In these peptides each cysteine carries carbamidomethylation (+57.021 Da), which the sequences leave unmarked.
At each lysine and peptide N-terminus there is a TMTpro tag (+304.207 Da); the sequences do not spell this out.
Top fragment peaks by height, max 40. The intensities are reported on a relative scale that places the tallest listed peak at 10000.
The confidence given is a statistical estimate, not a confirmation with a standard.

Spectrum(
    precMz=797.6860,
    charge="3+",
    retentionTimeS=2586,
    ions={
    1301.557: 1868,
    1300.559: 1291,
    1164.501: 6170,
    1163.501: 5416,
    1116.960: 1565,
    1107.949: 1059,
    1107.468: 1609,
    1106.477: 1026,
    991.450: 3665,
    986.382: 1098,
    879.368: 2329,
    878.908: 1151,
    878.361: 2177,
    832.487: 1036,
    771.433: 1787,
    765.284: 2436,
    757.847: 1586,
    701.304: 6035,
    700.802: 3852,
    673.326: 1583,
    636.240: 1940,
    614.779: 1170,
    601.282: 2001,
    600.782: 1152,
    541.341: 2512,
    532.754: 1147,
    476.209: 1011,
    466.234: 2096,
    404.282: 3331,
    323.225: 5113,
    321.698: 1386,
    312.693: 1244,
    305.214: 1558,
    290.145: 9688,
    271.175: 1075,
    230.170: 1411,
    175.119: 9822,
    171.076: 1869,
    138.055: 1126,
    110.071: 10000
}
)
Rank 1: VHTECCHGDLLECADDR, probability 0.99
Modifications: only the fixed ones
Calculated monoisotopic mass: 2390.0374 Da
Precursor error: -0.5 ppm
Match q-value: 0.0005
From protein: Albumin (ALB, P02768)
Position in protein: 265-281
Species: Homo sapiens
Residues the ladder does not order: A14-D15
Ions assigned: 110.071 is Imm-H, 175.119 is y1, 290.145 is y2, 1164.501 is y10 isotope, 701.304 is b9++ isotope, 1163.501 is y10, 700.802 is b9++, 991.450 is y8, 404.282 is b1, 541.341 is b2, 765.284 is y6, 879.368 is y7 isotope, 878.361 is y7, 466.234 is b5++, 636.240 is y5, 1301.557 is y11 isotope, 771.433 is b4, 305.214 is intact tag, 321.698 is b3++, 1300.559 is y11, 312.693 is b3-H2O++, 614.779 is b7++, 271.175 is b2++, 1106.477 is y9, 476.209 is y4

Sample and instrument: The sample was prepared from Homo sapiens. Protein cleavage by trypsin. These are HCD spectra acquired on Orbitrap Exploris 480.